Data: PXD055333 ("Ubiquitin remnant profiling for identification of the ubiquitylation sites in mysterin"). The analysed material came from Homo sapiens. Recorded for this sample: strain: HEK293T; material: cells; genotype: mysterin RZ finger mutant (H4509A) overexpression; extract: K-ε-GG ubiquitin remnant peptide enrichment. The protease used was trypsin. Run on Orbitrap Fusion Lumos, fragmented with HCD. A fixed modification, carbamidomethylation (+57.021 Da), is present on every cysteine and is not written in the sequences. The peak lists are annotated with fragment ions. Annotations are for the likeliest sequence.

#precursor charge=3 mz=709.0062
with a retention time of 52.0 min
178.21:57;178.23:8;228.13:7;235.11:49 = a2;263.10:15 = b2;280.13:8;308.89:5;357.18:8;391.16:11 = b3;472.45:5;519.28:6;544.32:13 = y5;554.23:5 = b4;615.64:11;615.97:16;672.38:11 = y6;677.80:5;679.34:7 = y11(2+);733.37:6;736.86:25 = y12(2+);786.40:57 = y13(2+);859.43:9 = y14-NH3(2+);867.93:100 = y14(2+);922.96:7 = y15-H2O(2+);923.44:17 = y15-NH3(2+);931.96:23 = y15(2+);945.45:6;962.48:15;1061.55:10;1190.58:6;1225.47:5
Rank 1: DFQYVDRDGK[+114.0429]DQGVNVR
Reliability: 0.90
Alternative assignments: nothing close
Modifications: a diglycine remnant of ubiquitin on K10; Molecular formula: C89H137N29O32; Calculated mass: 2123.9984 Da; Cleavages seen: 7 of 16; Taxon: Homo sapiens; Observed mass: 2123.997 Da; Residues whose order the peaks leave open: D1-F2, R7-D11, G13-R17